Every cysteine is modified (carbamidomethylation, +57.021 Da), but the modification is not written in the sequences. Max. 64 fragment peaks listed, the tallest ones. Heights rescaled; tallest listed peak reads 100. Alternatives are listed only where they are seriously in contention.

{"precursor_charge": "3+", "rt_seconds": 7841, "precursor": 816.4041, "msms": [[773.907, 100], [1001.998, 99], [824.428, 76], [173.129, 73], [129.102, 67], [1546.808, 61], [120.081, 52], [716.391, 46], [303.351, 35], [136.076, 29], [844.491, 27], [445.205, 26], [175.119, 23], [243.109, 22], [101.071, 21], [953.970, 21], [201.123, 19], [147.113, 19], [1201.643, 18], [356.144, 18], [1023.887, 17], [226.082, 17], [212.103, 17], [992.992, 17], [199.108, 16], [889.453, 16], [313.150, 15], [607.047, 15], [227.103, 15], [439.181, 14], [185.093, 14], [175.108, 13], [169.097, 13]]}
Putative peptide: TTQNPEETPTFDEIKAELIDR
How sure: fairly high
Formula: C105H167N27O40
Precursor mass error: +1.7 ppm
Matched intensity: 66%
Backbone bonds with an ion: 7 of 20
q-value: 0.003
Source protein: DUF505 domain-containing protein (NAMH_1115, B9LA53)
Residues: 290-310
Peak annotations:
mz,ion
101.071,immonium Q
120.081,immonium F
175.108,a2
175.119,y1
185.093,b2-H2O
199.108,TP internal
212.103,NP internal
227.103,PE internal
243.109,QN internal
313.150,b3-H2O
356.144,PEE internal
445.205,b4
716.391,y6
773.907,y13²⁺
824.428,y14²⁺
844.491,y7
992.992,y17-H2O²⁺
1001.998,y17²⁺
1201.643,y10
1546.808,y13

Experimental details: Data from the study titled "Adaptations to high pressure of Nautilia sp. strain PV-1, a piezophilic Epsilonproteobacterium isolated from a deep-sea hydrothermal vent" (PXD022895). Organism(s): Nautilia sp. PV-1. Sample conditions: strain: PV-1; material: cells; genome: NZ_CP026530. The peptides come from proteins digested with trypsin. Spectrometer: Q Exactive HF.